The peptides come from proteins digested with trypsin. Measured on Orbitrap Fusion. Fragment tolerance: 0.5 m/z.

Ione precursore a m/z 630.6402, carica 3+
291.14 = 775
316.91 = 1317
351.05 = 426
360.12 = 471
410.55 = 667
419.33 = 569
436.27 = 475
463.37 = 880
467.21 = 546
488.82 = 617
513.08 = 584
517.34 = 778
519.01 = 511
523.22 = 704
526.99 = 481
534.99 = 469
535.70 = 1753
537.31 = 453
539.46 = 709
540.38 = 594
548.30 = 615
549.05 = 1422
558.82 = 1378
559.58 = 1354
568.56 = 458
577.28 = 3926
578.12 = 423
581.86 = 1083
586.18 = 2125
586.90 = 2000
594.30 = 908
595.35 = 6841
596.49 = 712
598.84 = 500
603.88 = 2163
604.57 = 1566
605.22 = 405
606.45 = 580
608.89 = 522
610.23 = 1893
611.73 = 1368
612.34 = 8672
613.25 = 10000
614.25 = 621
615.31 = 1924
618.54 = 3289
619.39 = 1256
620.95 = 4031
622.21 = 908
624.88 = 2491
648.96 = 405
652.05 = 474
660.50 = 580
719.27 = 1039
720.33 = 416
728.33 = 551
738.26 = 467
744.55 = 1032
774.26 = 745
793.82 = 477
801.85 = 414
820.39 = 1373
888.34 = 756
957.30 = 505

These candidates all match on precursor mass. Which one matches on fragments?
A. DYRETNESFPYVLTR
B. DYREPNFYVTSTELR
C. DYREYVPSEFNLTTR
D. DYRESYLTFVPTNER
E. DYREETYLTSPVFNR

E, that is, DYREETYLTSPVFNR. b and y ion matches: 4 for A, 5 for B, 4 for C, 4 for D and 16 for E.

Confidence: high, 99%
Ion assignments:
m/z 316.91: y5 2+
m/z 436.27: y3
m/z 467.21: y8 2+
m/z 535.70: b8 2+
m/z 549.05: y9 2+
m/z 577.28: b9-H2O 2+
m/z 586.18: b9 2+
m/z 615.31: y5-NH3
m/z 620.95: b10-H2O 2+
m/z 624.88: parent-H2O 3+
m/z 719.27: y6
m/z 720.33: y6 isotope
m/z 820.39: y7
m/z 957.30: b7